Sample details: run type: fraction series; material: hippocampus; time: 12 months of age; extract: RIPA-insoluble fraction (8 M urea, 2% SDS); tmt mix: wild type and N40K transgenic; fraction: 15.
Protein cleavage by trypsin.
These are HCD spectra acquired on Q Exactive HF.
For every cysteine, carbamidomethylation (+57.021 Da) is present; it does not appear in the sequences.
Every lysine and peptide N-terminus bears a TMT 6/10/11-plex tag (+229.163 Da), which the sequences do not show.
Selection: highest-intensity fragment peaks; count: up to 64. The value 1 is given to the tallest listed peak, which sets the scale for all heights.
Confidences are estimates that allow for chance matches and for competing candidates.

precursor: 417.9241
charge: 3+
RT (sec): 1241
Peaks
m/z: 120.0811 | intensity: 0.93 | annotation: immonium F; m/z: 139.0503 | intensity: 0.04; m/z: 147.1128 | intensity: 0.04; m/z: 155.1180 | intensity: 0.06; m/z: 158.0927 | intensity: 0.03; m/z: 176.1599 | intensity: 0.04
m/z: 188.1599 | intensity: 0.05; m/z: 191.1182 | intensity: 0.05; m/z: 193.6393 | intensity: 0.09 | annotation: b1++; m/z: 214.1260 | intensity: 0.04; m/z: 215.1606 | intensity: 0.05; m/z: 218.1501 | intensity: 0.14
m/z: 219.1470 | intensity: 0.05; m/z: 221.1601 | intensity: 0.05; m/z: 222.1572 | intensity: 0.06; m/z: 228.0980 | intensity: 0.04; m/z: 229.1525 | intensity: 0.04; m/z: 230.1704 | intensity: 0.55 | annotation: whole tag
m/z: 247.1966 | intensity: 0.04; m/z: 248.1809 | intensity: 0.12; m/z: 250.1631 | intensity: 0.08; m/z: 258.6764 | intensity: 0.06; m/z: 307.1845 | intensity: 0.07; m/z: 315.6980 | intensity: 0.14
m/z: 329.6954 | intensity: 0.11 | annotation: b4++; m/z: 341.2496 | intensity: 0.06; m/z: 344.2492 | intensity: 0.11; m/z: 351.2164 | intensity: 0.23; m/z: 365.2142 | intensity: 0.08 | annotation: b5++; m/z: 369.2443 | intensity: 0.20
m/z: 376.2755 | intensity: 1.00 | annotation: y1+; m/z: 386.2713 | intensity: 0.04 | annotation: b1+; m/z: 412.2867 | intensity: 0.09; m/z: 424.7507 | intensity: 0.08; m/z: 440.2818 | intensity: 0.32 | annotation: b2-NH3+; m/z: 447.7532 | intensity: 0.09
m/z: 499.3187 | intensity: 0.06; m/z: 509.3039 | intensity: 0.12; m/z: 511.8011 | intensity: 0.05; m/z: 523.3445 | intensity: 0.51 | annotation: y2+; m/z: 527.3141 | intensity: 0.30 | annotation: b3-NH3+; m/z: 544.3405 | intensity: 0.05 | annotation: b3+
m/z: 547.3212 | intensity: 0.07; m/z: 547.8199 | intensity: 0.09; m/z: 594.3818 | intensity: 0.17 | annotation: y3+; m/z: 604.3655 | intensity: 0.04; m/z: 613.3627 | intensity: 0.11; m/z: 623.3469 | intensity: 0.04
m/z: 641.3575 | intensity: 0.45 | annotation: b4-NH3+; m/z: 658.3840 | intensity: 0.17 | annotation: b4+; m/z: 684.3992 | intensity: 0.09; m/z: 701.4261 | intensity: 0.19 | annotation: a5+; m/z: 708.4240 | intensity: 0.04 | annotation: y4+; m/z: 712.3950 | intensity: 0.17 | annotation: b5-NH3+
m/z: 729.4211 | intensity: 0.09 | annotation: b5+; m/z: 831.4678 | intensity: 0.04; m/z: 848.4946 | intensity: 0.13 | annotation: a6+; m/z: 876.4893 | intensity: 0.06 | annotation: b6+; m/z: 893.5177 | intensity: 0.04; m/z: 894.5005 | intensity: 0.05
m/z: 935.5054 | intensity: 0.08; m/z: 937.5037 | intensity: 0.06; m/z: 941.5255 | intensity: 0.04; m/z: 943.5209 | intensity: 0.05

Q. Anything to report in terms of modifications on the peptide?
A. None to report.

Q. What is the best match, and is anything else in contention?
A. RASNAFK
Assignment confidence: 99%
Next best: -

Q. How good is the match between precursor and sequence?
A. With a calculated m/z of 417.9240, the error comes to +0.3 ppm.

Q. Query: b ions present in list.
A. b1, b3, b4, b5 and b6.

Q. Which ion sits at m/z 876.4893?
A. The identity of the m/z 876.4893 peak is b6+: the first 6 residues (RASNAF), charge 1+.

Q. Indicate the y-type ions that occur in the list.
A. y1, y2, y3 and y4.